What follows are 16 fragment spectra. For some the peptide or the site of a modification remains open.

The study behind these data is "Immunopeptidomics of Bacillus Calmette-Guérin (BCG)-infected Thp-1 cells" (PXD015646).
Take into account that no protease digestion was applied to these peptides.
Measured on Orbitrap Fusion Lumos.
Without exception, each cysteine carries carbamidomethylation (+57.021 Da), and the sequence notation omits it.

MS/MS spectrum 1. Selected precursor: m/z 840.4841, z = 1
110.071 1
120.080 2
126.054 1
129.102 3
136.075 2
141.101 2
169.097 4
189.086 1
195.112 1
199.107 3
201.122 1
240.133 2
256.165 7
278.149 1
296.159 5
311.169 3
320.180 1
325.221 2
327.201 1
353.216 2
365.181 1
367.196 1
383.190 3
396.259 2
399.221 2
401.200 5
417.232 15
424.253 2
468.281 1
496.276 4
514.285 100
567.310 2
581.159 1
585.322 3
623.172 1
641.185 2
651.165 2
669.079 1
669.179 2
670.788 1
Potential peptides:
1) AAIAPPTSL 0.98
Theoretical neutral mass: 839.4753 Da
Precursor neutral mass: 839.477 Da
Ion assignments: 320.180 is y3, 417.232 is y4, 514.285 is y5, 585.322 is y6, 256.165 is b3, 327.201 is b4, 424.253 is b5, 201.122 is y2-H2O, 399.221 is y4-H2O, 496.276 is y5-H2O, 567.310 is y6-H2O, 396.259 is a5, 141.101 is internal-AP-CO, 169.097 is internal-AP, 189.086 is internal-TS, 195.112 is internal-PP, 199.107 is internal-PT, 278.149 is internal-PPT-H2O, 296.159 is internal-PPT, 353.216 is internal-AIAP, 367.196 is internal-APPT, 383.190 is internal-PPTS

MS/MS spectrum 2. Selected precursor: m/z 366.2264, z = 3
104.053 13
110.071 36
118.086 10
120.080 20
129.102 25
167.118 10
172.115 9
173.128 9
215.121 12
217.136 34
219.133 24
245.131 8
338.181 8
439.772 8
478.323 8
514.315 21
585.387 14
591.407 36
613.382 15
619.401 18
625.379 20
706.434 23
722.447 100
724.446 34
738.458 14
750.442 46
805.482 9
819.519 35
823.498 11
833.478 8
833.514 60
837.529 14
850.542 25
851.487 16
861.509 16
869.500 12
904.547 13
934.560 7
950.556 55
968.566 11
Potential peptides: no peptide assigned
Precursor neutral mass: 1095.657 Da

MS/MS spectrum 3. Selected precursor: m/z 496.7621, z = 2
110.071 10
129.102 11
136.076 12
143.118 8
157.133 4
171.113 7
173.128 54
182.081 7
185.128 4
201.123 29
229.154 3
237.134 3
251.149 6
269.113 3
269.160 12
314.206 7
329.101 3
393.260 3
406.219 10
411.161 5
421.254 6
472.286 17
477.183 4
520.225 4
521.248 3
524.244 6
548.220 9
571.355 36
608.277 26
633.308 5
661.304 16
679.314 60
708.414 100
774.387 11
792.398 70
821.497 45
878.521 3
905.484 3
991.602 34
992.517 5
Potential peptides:
1) SLLASDHHL 0.99
Theoretical neutral mass: 991.5087 Da
Precursor neutral mass: 991.510 Da
Ion assignments: 269.160 is y2, 406.219 is y3, 521.248 is y4, 608.277 is y5, 679.314 is y6, 792.398 is y7, 905.484 is y8, 201.123 is b2, 314.206 is b3, 251.149 is y2-H2O, 661.304 is y6-H2O, 774.387 is y7-H2O, 173.128 is a2, 992.517 is precursor, 157.133 is internal-LA-CO, 185.128 is internal-LA, 411.161 is internal-ASDH, 477.183 is internal-SDHH, 110.071 is imm(H)

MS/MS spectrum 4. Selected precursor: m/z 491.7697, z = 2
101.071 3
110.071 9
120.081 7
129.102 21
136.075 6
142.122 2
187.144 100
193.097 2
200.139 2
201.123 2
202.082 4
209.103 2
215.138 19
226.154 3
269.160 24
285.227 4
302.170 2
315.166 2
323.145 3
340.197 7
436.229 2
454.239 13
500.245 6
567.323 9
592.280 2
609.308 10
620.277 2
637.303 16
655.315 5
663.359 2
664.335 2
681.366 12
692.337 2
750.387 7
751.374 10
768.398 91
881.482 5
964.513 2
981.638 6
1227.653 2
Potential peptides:
1) TLSNINAHI 0.99
Theoretical neutral mass: 981.5243 Da
Precursor neutral mass: 981.525 Da
Ion assignments: 269.160 is y2, 340.197 is y3, 454.239 is y4, 567.323 is y5, 681.366 is y6, 768.398 is y7, 881.482 is y8, 215.138 is b2, 302.170 is b3, 436.229 is y4-H2O, 664.335 is y6-NH3, 750.387 is y7-H2O, 751.374 is y7-NH3, 187.144 is a2, 201.123 is internal-LS, 202.082 is internal-SN, 209.103 is internal-AH, 315.166 is internal-LSN, 323.145 is internal-NAH, 110.071 is imm(H)

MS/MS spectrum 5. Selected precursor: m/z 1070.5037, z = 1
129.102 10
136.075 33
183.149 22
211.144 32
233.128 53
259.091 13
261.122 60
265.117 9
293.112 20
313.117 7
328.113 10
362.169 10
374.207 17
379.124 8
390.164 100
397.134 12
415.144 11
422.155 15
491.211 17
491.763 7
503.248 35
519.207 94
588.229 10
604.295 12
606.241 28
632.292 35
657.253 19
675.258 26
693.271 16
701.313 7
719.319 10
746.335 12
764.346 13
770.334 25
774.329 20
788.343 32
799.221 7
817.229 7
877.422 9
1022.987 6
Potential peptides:
1) IPYEESSVF 0.99
Theoretical neutral mass: 1069.4968 Da
Precursor neutral mass: 1069.496 Da
Ion assignments: 211.144 is b2, 374.207 is b3, 503.248 is b4, 632.292 is b5, 719.319 is b6, 701.313 is b6-H2O, 788.343 is b7-H2O, 183.149 is a2, 604.295 is a5, 390.164 is internal-PYE, 422.155 is internal-YEE, 519.207 is internal-PYEE, 606.241 is internal-PYEES, 693.271 is internal-PYEESS, 136.075 is imm(Y)

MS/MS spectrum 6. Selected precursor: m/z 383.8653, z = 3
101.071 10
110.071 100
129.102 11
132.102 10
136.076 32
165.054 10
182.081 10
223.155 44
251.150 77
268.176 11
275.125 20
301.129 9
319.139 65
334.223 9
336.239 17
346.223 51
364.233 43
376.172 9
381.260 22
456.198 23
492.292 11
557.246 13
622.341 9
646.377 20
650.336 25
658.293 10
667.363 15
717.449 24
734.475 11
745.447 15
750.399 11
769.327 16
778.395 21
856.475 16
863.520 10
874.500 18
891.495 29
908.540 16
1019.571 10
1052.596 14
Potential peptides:
1) HLIQTTHHY 0.99
Theoretical neutral mass: 1148.5727 Da
Precursor neutral mass: 1148.574 Da
Ion assignments: 182.081 is y1, 319.139 is y2, 456.198 is y3, 557.246 is y4, 658.293 is y5, 251.150 is b2, 364.233 is b3, 492.292 is b4, 301.129 is y2-H2O, 769.327 is y6-NH3, 346.223 is b3-H2O, 223.155 is a2, 336.239 is a3, 275.125 is internal-HH, 376.172 is internal-THH, 101.071 is imm(Q), 110.071 is imm(H), 136.076 is imm(Y)

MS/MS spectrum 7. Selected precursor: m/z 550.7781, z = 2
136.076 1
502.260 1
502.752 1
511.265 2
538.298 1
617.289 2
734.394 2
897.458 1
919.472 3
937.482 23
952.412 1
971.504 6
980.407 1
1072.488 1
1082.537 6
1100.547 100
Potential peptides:
1) EGYGRSLRY 0.90
Theoretical neutral mass: 1099.5411 Da
Precursor neutral mass: 1099.542 Da
Ion assignments: 538.298 is y4, 971.504 is y8, 919.472 is b8, 734.394 is y6-NH3, 897.458 is y7-NH3, 1100.547 is precursor, 136.076 is imm(Y)

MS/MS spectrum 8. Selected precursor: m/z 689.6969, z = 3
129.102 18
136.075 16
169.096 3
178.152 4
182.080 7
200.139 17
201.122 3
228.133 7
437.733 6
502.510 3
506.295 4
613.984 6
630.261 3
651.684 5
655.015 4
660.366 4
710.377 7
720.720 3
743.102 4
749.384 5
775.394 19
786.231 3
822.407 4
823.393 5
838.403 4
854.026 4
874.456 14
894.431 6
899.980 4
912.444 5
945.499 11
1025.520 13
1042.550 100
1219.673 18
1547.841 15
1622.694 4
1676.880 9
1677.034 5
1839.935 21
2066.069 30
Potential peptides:
1) NLYEKTYLPAVDEKLRD 0.99
Theoretical neutral mass: 2066.0684 Da
Precursor neutral mass: 2066.069 Da
Ion assignments: 660.366 is y5, 775.394 is y6, 874.456 is y7, 437.733 is y7++, 945.499 is y8, 1042.550 is y9, 710.377 is y12++, 1547.841 is y13, 1676.880 is y14, 1839.935 is y15, 613.984 is y15+++, 651.684 is y16+++, 228.133 is b2, 749.384 is b6, 912.444 is b7, 1025.520 is b8, 894.431 is b7-H2O, 200.139 is a2, 169.096 is internal-PA, 506.295 is internal-KTYL, 136.075 is imm(Y)

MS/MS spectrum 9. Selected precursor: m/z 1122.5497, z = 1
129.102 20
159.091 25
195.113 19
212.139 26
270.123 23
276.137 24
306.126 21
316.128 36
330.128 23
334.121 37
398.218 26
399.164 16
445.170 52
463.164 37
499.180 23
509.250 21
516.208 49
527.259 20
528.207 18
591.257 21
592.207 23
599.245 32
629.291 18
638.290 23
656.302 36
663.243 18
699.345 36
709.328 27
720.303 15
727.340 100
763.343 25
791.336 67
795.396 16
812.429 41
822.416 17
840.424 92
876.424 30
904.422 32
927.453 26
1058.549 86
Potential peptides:
1) KM[+15.9949]WEEAISL 0.90
Theoretical neutral mass: 1121.5427 Da
Precursor neutral mass: 1121.542 Da
Ion assignments: 276.137 is b2, 591.257 is b4, 720.303 is b5, 791.336 is b6, 904.422 is b7, 212.139 is b2-CH4SO, 398.218 is b3-CH4SO, 527.259 is b4-CH4SO, 656.302 is b5-CH4SO, 727.340 is b6-CH4SO, 840.424 is b7-CH4SO, 927.453 is b8-CH4SO, 763.343 is a6, 876.424 is a7, 1058.549 is precursor-CH4SO, 159.091 is imm(W)

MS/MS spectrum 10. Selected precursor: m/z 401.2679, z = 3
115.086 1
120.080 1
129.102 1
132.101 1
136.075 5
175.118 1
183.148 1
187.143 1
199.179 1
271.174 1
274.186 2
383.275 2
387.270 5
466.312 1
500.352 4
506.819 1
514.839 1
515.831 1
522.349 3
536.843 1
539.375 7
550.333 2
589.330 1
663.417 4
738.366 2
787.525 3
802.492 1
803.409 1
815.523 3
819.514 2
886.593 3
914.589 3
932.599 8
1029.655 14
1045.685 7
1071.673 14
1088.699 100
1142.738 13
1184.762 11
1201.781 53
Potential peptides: none found
Precursor neutral mass: 1200.782 Da

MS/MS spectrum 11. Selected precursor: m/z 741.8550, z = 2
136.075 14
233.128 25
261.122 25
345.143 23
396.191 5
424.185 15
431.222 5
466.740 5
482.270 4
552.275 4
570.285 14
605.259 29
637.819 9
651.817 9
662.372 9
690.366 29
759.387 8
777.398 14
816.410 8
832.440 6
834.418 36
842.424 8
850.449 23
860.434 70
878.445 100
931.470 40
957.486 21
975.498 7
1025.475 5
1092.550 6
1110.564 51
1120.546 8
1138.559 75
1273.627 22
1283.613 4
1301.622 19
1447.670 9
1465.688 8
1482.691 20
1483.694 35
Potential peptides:
1) LPRDAHSTPYYY 0.99
Theoretical neutral mass: 1481.6939 Da
Precursor neutral mass: 1481.695 Da
Ion assignments: 345.143 is y2, 605.259 is y4, 482.270 is b4, 690.366 is b6, 777.398 is b7, 878.445 is b8, 975.498 is b9, 1138.559 is b10, 1301.622 is b11, 759.387 is b7-H2O, 860.434 is b8-H2O, 957.486 is b9-H2O, 1120.546 is b10-H2O, 1283.613 is b11-H2O, 662.372 is a6, 850.449 is a8, 1110.564 is a10, 1273.627 is a11, 1482.691 is precursor, 233.128 is internal-PY-CO, 261.122 is internal-PY, 424.185 is internal-PYY, 136.075 is imm(Y), 1483.694 is precursor iso1

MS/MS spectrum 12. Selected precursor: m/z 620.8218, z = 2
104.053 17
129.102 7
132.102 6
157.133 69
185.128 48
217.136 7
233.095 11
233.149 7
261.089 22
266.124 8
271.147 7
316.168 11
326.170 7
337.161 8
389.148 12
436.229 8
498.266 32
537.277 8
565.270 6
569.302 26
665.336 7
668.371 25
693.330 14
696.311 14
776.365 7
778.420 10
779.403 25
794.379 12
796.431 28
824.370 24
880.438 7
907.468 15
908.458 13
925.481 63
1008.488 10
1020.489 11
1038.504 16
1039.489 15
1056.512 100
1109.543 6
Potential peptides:
1) ALMEQVAHQTI 0.99
Theoretical neutral mass: 1239.6282 Da
Precursor neutral mass: 1239.629 Da
Ion assignments: 132.102 is y1, 233.149 is y2, 498.266 is y4, 569.302 is y5, 668.371 is y6, 796.431 is y7, 925.481 is y8, 1056.512 is y9, 185.128 is b2, 316.168 is b3, 880.438 is b8, 1008.488 is b9, 1109.543 is b10, 778.420 is y7-H2O, 779.403 is y7-NH3, 907.468 is y8-H2O, 1038.504 is y9-H2O, 1039.489 is y9-NH3, 157.133 is a2, 233.095 is internal-ME-CO, 261.089 is internal-ME, 266.124 is internal-HQ, 337.161 is internal-AHQ, 389.148 is internal-MEQ, 436.229 is internal-QVAH, 104.053 is imm(M)

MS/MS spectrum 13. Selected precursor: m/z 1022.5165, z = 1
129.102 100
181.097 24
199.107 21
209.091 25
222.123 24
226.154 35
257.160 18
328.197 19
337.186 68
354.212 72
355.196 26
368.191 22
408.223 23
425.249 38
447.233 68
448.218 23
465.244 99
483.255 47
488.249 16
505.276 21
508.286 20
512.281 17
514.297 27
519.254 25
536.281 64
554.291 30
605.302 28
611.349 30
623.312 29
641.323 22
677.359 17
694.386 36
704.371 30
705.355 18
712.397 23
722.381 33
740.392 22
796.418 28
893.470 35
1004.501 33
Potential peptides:
1) EPKQASVTY 0.99
Theoretical neutral mass: 1021.5080 Da
Precursor neutral mass: 1021.509 Da
Ion assignments: 796.418 is y7, 893.470 is y8, 355.196 is b3, 483.255 is b4, 554.291 is b5, 641.323 is b6, 740.392 is b7, 465.244 is b4-H2O, 536.281 is b5-H2O, 623.312 is b6-H2O, 722.381 is b7-H2O, 199.107 is a2, 712.397 is a7, 1004.501 is precursor-H2O, 328.197 is internal-KQA, 354.212 is internal-PKQ, 425.249 is internal-PKQA, 512.281 is internal-PKQAS, 611.349 is internal-PKQASV

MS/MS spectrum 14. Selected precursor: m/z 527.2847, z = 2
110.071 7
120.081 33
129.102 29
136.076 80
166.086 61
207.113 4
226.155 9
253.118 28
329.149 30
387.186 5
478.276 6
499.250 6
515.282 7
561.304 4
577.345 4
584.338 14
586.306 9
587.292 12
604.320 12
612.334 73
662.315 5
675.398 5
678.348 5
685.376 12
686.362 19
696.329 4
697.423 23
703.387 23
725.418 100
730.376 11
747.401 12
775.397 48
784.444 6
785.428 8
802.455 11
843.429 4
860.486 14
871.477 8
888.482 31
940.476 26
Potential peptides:
1) IPKSDALYF 0.99
Theoretical neutral mass: 1052.5542 Da
Precursor neutral mass: 1052.555 Da
Ion assignments: 166.086 is y1, 329.149 is y2, 843.429 is y7, 940.476 is y8, 612.334 is b6, 725.418 is b7, 888.482 is b8, 584.338 is a6, 697.423 is a7, 860.486 is a8, 226.155 is internal-PK, 387.186 is internal-SDAL, 499.250 is internal-PKSDA, 120.081 is imm(F), 136.076 is imm(Y)

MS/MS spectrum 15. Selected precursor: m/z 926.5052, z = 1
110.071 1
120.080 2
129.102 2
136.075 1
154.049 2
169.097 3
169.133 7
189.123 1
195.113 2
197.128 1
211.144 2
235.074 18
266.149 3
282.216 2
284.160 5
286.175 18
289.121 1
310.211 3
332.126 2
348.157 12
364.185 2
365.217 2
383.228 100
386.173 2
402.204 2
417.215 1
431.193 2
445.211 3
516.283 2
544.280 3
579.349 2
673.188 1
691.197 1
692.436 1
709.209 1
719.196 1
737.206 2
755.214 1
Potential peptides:
1) SM[+15.9949]LPVPPAV 0.99
Theoretical neutral mass: 925.4943 Da
Precursor neutral mass: 925.498 Da
Ion assignments: 189.123 is y2, 286.175 is y3, 383.228 is y4, 579.349 is y6, 692.436 is y7, 235.074 is b2, 348.157 is b3, 445.211 is b4, 544.280 is b5, 365.217 is y4-H2O, 284.160 is b3-CH4SO, 417.215 is a4, 516.283 is a5, 169.097 is internal-PA, 169.133 is internal-PV-CO, 195.113 is internal-PP, 197.128 is internal-PV, 211.144 is internal-LP, 266.149 is internal-PPA, 310.211 is internal-LPV

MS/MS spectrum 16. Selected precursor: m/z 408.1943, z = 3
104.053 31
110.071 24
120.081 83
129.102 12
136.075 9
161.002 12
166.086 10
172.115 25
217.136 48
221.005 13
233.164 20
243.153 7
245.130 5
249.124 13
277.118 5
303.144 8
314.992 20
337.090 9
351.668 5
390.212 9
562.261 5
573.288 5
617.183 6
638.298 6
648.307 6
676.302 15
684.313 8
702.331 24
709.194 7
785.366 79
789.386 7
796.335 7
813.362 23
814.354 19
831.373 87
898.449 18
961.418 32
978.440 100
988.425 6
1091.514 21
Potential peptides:
1) MLFEERNHF 0.99
Theoretical neutral mass: 1221.5601 Da
Precursor neutral mass: 1221.561 Da
Ion assignments: 166.086 is y1, 303.144 is y2, 573.288 is y4, 702.331 is y5, 351.668 is y5++, 831.373 is y6, 978.440 is y7, 1091.514 is y8, 245.130 is b2, 684.313 is y5-H2O, 813.362 is y6-H2O, 961.418 is y7-NH3, 217.136 is a2, 249.124 is internal-FE-CO, 277.118 is internal-FE, 562.261 is internal-FEER, 104.053 is imm(M), 110.071 is imm(H), 120.081 is imm(F)